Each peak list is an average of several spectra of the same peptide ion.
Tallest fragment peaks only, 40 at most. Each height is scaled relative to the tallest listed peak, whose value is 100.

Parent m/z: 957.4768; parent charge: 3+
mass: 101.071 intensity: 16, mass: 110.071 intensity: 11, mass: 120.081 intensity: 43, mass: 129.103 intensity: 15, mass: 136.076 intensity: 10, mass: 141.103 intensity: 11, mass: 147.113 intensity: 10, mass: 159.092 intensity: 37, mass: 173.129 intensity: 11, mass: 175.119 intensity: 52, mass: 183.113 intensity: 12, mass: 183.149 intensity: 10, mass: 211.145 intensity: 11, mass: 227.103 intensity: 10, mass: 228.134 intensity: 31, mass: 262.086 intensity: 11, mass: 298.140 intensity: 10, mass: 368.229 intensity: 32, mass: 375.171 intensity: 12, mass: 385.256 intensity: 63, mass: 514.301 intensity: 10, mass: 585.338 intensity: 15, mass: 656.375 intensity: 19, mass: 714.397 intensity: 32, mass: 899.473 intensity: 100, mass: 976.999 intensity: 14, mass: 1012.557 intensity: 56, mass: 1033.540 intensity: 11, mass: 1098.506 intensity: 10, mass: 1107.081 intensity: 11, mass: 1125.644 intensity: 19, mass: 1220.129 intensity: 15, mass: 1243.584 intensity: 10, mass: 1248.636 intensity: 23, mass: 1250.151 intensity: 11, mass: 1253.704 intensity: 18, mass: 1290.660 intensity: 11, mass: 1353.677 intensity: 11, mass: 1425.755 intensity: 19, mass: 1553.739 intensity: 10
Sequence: LNM[Oxidation]GPEFLSAFTVGDQLLWGAAEPLR, carrying a sodium ion in place of a proton (+21.982 Da) at an undetermined site
Confidence: 99%
Taxon: Escherichia coli
Annotated peaks:
101.071  imm. Q
120.081  imm. F
159.092  imm. W
175.119  y1
183.149  internal PL-CO
211.145  internal PL
227.103  internal EP
228.134  b2
262.086  internal NM[Oxidation]
298.140  internal AEP
368.229  y3-NH3
375.171  b3
385.256  y3
514.301  y4
585.338  y5
656.375  y6
899.473  y8
1012.557  y9
1098.506  b10
1125.644  y10
1220.129  y22²⁺
1248.636  y23²⁺
1253.704  y11
1425.755  y13
1553.739  b15-CH4SO

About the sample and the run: Source species: Escherichia coli. Fragmented by HCD.